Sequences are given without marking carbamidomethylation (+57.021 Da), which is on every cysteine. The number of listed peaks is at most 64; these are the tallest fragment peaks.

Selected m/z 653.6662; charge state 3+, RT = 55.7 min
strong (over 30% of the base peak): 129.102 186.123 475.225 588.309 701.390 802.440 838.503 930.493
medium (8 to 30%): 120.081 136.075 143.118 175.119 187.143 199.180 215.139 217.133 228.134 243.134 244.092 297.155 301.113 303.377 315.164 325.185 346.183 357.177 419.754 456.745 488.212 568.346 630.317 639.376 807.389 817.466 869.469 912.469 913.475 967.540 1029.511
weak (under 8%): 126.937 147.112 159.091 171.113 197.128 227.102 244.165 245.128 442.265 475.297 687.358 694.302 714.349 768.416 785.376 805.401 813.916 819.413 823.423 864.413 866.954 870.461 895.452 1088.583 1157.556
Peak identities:
120.08,Imm-F
175.12,y1
186.12,b2
187.14,int(TL-CO)
197.13,int(TL-H2O)
215.14,int(TL)
217.13,int(PF-CO)
227.10,int(EP)
228.13,int(QV)
243.13,int(LE)
244.09,int(DQ)
245.13,int(PF)
297.16,b3-H2O
301.11,int(GDQ)
315.16,b3
346.18,y3
357.18,int(LEN)
442.27,int(VQTL)
456.75,y8-H2O(2+)
475.23,y4
488.21,int(PFAGD)
588.31,y5
630.32,b6
701.39,y6
802.44,y7
813.92,y15-H2O(2+)
913.48,y8-NH3
930.49,y8
1157.56,b11
Proposed peptide: GKEPFAGDQVQTLLENGR, 90%
Elemental formula: C84H135N25O29; Monoisotopic mass: 1957.9858 Da; Precursor error: -4.6 ppm; Share of listed intensity explained: 63%; Backbone bonds with an ion: 10 of 17; Precursor neutral mass: 1957.977 Da

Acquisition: The protein sample was treated with trypsin for digestion. Peptides were fragmented with HCD.